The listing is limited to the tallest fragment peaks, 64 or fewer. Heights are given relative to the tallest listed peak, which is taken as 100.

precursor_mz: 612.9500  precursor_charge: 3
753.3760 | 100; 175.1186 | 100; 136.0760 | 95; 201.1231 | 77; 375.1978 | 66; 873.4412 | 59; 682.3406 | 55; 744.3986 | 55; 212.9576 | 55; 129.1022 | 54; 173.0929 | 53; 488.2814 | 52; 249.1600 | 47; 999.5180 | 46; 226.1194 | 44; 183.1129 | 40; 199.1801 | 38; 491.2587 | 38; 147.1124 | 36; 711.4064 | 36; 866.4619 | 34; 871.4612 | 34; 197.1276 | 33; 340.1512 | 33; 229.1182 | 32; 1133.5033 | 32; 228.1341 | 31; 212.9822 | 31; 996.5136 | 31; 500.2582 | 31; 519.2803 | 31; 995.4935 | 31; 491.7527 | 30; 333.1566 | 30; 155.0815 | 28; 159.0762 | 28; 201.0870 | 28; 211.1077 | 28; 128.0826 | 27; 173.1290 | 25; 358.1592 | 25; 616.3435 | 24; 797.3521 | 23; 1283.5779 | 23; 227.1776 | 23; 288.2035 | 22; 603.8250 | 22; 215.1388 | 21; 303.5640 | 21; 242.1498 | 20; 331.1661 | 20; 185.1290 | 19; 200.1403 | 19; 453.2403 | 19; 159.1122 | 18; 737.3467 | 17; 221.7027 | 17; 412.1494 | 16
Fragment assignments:
y1+	175.1186
y3+	375.1978
y4+	488.2814
y5+	616.3435
y6+	744.3986
y7+	873.4412
y9+	1133.5033
y14++	797.3521
b2+	173.0929
b4+	331.1661
b2-H2O+	155.0815
b3-H2O+	226.1194
Shortlist:
  ATASSSAQEMEQQLAER 99%
Modifications: none
Chemical formula: C72H121N23O31S
Precursor mass error: -2.1 ppm
Cleavages seen: 10 of 16
Observed mass: 1835.828 Da
Order not fixed by the main ion series: A1-T2, S5-Q8, E9-M10, A15-E16

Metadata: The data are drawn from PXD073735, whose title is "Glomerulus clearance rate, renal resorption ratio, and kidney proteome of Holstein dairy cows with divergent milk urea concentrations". The sample is from Bos taurus. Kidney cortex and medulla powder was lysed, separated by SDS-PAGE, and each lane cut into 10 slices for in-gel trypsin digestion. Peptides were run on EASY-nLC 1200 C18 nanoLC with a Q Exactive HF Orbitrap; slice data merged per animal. The protein sample was treated with trypsin for digestion. The mass spectrometer was Q Exactive HF.